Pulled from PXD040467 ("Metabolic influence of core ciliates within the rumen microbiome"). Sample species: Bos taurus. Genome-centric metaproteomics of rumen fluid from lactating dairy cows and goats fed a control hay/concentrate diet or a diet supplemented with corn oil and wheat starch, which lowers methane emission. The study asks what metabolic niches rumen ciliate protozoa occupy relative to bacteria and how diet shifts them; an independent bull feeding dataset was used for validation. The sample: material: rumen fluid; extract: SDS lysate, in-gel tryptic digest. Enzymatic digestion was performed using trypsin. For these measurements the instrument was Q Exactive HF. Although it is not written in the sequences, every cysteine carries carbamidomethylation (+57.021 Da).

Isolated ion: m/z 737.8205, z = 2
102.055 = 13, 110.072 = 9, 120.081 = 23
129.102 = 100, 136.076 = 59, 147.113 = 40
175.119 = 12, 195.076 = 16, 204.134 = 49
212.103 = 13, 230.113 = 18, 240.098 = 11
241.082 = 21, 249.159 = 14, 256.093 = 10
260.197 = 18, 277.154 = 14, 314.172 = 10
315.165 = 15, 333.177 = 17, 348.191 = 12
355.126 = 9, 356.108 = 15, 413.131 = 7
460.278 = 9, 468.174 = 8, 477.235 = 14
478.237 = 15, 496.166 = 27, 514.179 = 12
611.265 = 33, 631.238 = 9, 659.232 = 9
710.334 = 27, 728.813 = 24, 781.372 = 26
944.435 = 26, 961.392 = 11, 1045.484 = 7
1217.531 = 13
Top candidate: QEDGTYAVDYEGK 99%
Modified residues: none; Calculated mass: 1473.6260 Da; Precursor error: +0.3 ppm; Explained intensity: 70%; Bonds covered: 9 of 12; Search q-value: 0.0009; Species: Bos taurus; Precursor neutral mass: 1473.626 Da; Order not fixed by the main ion series: Q1-E2, D3-G4, D9-Y10
Explained peaks: imm(E) at 102.06 | y1-H2O at 129.10 | imm(Y) at 136.08 | y1 at 147.11 | y2 at 204.13 | a2 at 230.11 | b2-H2O at 240.10 | b2-NH3 at 241.08 | y3-H2O at 315.17 | y3 at 333.18 | b3-H2O at 355.13 | b3-NH3 at 356.11 | b4-NH3 at 413.13 | b5-NH3 at 514.18 | y5 at 611.27 | y6 at 710.33 | precursor-H2O(2+) at 728.81 | y7 at 781.37 | y8 at 944.44 | b9-H2O at 961.39 | y9 at 1045.48 | y11 at 1217.53